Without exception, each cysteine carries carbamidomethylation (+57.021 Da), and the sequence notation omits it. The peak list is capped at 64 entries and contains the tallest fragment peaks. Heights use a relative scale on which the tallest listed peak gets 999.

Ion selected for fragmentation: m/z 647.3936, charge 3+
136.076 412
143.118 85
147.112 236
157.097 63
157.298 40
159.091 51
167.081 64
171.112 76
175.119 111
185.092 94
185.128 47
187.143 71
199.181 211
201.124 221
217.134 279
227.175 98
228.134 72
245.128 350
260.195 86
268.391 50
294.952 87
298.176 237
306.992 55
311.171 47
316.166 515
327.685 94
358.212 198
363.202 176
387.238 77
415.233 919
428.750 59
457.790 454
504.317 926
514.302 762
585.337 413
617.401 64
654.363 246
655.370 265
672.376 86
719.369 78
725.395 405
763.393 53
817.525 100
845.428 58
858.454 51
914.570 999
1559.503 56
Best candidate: (+26)-AFAVVASALGIPSLLPFLK
Probability correct: 90%
Could also be: nothing close
Mods: an acetaldehyde adduct on the N-terminus | Precursor error: +2.2 ppm | Share of listed intensity explained: 82% | Bond coverage: 12 of 18 | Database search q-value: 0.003 | Protein's organism: Homo sapiens | Measured neutral mass: 1939.159 Da | Order not fixed by the main ion series: A1-F2, A8-I11, S13-L14, P16-F17
Ion assignments:
136.076 412 ?
143.118 85 int. AV-CO
147.112 236 y1
157.097 63 int. PS-CO
157.298 40 ?
159.091 51 ?
167.081 64 int. PS-H2O
171.112 76 int. AV
175.119 111 ?
185.092 94 int. PS
185.128 47 int. AL
187.143 71 ?
199.181 211 int. LL-CO
201.124 221 int. SL
217.134 279 a2
227.175 98 int. LL
228.134 72 ?
245.128 350 b2
260.195 86 y2
268.391 50 ?
294.952 87 ?
298.176 237 int. IPS
306.992 55 ?
311.171 47 ?
316.166 515 b3
327.685 94 ?
358.212 198 int. LPF
363.202 176 ?
387.238 77 a4
415.233 919 b4
428.750 59 ?
457.790 454 y8++
504.317 926 y4
514.302 762 b5
585.337 413 b6
617.401 64 y5
654.363 246 b7-H2O
655.370 265 ?
672.376 86 b7
719.369 78 ?
725.395 405 b8-H2O
763.393 53 ?
817.525 100 y7
845.428 58 ?
858.454 51 ?
914.570 999 y8
1559.503 56 ?

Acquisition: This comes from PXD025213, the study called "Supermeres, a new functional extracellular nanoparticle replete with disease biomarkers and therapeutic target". The specimen is from Homo sapiens. Digest: trypsin. The peptide ions were fragmented by HCD; the mass spectrometer was Q Exactive Plus.